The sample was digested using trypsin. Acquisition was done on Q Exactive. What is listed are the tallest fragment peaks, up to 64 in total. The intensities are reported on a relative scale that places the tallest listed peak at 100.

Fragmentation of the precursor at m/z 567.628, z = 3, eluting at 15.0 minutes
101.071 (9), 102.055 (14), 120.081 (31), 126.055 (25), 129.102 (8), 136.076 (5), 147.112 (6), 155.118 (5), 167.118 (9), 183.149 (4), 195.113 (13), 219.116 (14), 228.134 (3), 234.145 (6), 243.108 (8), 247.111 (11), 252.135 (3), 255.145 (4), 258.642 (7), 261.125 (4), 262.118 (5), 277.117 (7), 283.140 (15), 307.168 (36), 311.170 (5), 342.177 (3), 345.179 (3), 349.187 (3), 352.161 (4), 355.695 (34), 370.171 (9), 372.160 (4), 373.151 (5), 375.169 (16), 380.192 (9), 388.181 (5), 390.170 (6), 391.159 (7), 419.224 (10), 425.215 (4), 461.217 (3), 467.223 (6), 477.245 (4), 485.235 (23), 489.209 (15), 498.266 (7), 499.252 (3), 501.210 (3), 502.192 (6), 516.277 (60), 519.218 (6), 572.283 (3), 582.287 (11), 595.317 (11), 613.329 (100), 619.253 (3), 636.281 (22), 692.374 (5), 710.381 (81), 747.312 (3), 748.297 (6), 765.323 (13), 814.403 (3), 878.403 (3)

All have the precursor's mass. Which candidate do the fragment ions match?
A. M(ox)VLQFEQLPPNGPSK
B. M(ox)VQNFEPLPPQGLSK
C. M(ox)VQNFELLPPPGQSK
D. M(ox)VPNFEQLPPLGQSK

C fits best.

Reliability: 0.99
Explained peaks:
y1	147.112
y2	234.145
y4	419.224
y5	516.277
y5^2	258.642
y6	613.329
y6^2	307.168
y7	710.381
y7^2	355.695
b2	247.111
b3	375.169
b4	489.209
b5	636.281
b6	765.323
b7	878.403
y1-H2O	129.102
y3-NH3	345.179
y5-H2O	498.266
y5-NH3	499.252
y6-H2O	595.317
y7-H2O	692.374
b3-CH4SO	311.170
b4-CH4SO	425.215
b5-CH4SO	572.283
b5-NH3	619.253
b6-H2O	747.312
b6-NH3	748.297
b7-CH4SO	814.403
a2	219.116
a4	461.217
int PP-CO	167.118
int PP	195.113
int VQ	228.134
int QN	243.108
int PPG	252.135
int NF	262.118
int FE	277.117
int PGQ	283.140
int VQN	342.177
int PPPG	349.187
int PGQS	370.171
int NFE-H2O	373.151
int PPGQ	380.192
int NFE	391.159
int PPGQS	467.223
int PPPGQ	477.245
int QNFE	519.218
immonium Q	101.071
immonium E	102.055
immonium F	120.081